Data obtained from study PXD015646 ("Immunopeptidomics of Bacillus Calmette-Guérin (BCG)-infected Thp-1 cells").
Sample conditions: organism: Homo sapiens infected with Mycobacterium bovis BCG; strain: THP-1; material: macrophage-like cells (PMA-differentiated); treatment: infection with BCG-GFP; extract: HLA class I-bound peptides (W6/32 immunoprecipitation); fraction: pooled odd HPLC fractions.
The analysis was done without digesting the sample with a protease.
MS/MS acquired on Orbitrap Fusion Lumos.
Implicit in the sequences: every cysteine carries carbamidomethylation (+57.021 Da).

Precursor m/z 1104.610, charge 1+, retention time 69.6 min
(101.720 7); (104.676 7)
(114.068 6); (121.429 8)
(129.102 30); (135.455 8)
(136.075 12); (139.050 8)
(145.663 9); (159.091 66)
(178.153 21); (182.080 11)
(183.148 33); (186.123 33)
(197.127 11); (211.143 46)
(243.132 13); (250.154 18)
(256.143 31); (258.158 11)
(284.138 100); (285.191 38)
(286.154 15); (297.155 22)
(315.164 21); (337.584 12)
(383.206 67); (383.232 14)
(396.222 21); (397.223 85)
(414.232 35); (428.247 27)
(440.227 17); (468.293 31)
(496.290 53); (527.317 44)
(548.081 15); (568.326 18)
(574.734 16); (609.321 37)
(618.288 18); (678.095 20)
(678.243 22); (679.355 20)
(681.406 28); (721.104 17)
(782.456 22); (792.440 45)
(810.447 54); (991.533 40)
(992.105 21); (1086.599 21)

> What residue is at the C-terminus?
Tyrosine [Y].

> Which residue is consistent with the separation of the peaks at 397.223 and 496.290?
The difference is 99.067, which corresponds to valine (V), residue mass 99.068.

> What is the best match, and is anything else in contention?
LPWVGKELY
ID confidence: confident

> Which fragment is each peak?
182.080: y1
609.321: y5
211.143: b2
397.223: b3
496.290: b4
681.406: b6
810.447: b7
792.440: b7-H2O
183.148: a2
468.293: a4
782.456: a7
1086.599: prec-H2O
285.191: int VGK
297.155: int GKE-H2O
315.164: int GKE
383.206: int PWV
414.232: int VGKE
428.247: int GKEL
440.227: int PWVG
568.326: int PWVGK
136.075: imm Y
159.091: imm W